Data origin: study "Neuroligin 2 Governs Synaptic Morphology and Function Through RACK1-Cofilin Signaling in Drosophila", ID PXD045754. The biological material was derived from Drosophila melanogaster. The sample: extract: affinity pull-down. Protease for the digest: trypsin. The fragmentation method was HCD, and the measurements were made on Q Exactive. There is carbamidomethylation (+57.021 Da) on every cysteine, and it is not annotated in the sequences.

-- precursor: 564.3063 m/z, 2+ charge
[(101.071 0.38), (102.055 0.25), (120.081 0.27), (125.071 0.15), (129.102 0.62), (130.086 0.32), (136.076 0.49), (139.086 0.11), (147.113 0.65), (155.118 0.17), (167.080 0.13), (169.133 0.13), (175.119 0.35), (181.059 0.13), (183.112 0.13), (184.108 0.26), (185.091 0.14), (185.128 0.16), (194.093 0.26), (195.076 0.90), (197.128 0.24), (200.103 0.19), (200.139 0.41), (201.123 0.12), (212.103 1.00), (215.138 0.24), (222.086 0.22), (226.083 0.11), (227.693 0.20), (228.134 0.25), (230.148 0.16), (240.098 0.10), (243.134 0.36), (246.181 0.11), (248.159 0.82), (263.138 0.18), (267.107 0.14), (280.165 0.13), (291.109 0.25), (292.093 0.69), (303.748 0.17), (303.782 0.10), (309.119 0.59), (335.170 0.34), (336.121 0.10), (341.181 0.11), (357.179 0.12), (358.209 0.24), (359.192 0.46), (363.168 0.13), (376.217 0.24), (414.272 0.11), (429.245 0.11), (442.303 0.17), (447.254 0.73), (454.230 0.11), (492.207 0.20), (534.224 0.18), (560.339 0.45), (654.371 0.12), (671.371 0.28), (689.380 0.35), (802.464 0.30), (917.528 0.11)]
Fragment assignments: 147.113 = y_1 +K, 248.159 = y_2 +T, 376.217 = y_3 +Q, 447.254 = y_4 +A, 560.339 = y_5 +L, 689.380 = y_6 +E, 802.464 = y_7 +L, 212.103 = b_2 +NP, 129.102 = y_1-H2O, 130.086 = y_1-NH3, 230.148 = y_2-H2O, 358.209 = y_3-H2O, 359.192 = y_3-NH3, 429.245 = y_4-H2O, 671.371 = y_6-H2O, 194.093 = b_2-H2O, 195.076 = b_2-NH3, 309.119 = b_3-NH3, 184.108 = a_2, 185.128 = int. LA, 200.103 = int. AQ, 200.139 = int. NL-CO, 215.138 = int. LE-CO, 228.134 = int. NL, 243.134 = int. LE, 454.230 = int. PNLE, 101.071 = immonium Q, 102.055 = immonium E
Likeliest peptide: NPNLELAQTK
Confidence: 0.99
Next best: none
Formula: C48H82N14O17; Mass error: -0.2 ppm; Explained intensity: 62%; Source protein: 26S proteasome non-ATPase regulatory subunit 6 (Rpn7, Q9V3G7); Protein positions: 14-23; Order not shown by the fragments: N1-P2